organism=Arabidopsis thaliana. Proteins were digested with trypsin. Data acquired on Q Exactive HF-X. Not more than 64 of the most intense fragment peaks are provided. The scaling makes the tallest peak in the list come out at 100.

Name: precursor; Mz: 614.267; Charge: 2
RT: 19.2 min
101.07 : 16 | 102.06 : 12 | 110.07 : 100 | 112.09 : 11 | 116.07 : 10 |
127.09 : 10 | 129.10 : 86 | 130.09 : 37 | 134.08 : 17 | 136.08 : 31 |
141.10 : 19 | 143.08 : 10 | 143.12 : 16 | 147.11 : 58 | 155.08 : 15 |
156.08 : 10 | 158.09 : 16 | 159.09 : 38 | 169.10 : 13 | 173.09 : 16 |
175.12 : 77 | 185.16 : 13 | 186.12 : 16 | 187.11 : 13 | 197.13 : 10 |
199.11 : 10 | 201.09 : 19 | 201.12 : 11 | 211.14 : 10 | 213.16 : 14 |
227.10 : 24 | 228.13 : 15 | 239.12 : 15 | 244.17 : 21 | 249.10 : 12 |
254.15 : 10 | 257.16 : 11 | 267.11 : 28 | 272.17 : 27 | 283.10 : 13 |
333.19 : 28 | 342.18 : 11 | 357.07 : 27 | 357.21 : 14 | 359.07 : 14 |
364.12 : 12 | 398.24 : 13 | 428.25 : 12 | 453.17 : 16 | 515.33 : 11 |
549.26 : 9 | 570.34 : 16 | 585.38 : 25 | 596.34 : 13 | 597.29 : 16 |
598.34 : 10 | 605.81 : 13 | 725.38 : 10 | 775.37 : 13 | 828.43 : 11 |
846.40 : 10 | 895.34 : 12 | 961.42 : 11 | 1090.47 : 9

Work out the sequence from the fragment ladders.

Precursor: m/z 614.267; charge: 2+; neutral mass: 1226.519 Da.

The y series goes from the C-terminus, and its starting value is water plus a proton (19.018):
y1 147.11: +128.09 = K
y2 333.19: +186.08 = W
y4 549.26: +216.07 = possibly D + T, or E + S (order not shown)
y6 775.37: +226.11 = possibly E + P (order not shown)
y7 846.40: +71.03 = A
y8 961.42: +115.02 = D
y9 1090.47: +129.05 = E
Going from the last y ion to the whole peptide (MH+): 137.06 = H

Series: b; read from: N-terminus; start: a proton (1.007):
b2 267.11: +266.10 = possibly E + H (order not shown)
b? 453.17: +186.06 = possibly W, or A + D, or E + G (order not shown)
b? 895.34: +442.17 = residues not identified by this step
Going from the last b ion to the whole peptide (MH+ minus water): 314.18 = possibly K + W (order not shown)

From these steps alone: HEDA(226.11 Da)(216.07 Da)WK.

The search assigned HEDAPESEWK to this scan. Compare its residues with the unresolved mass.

226.11: PE, 226.095 by calculation
216.07: SE, 216.075 by calculation
Whole peptide: calculated 1226.520 Da, measured 1226.519.

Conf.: 0.99
Identified fragments: 147.11: y1; 333.19: y2; 549.26: y4; 775.37: y6; 846.40: y7; 961.42: y8; 1090.47: y9; 267.11: b2; 453.17: b4; 895.34: b8; 129.10: y1-H2O; 130.09: y1-NH3; 249.10: b2-H2O; 364.12: b3-H2O; 239.12: a2; 102.06: immonium E; 110.07: immonium H; 159.09: immonium W